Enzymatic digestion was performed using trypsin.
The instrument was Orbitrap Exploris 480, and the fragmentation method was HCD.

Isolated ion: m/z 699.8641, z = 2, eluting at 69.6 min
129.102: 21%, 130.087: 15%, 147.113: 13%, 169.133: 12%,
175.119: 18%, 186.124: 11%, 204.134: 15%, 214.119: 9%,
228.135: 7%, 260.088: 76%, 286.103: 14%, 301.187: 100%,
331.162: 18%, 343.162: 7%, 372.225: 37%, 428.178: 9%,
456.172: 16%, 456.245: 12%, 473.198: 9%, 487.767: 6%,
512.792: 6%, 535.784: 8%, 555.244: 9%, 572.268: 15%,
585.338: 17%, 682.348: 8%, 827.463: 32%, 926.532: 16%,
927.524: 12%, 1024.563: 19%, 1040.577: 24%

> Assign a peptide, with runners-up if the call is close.
* SGDVNVEINVAPGK 99%

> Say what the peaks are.
y1-18 (129.10), y1-17 (130.09), y1 (147.11), y2-18 (186.12), y2 (204.13), int(VN) (214.12), int(IN) (228.14), b3 (260.09), y3 (301.19), int(NVE) (343.16), y4 (372.23), b5-17 (456.17), int(NVEI) (456.25), b5 (473.20), b6-17 (555.24), b6 (572.27), y6 (585.34), y8 (827.46), y9 (926.53), y10 (1040.58)

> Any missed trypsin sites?
None.

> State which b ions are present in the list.
b3, b5 and b6.

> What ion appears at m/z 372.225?
m/z 372.225 is assigned as y4, that is, the last 4 residues (APGK), charge 1+.